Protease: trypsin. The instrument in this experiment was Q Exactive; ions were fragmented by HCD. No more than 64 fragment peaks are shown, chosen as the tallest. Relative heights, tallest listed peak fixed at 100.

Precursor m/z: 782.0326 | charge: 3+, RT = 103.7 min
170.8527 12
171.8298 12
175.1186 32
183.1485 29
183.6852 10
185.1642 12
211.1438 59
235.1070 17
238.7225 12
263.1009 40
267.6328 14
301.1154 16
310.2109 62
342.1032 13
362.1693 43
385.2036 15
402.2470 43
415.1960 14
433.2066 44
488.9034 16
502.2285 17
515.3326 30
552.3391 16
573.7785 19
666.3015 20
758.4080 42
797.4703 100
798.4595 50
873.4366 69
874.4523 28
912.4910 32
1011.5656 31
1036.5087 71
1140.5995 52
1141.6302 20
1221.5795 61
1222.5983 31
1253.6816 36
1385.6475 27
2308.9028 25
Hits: none found
Observed mass: 2343.076 Da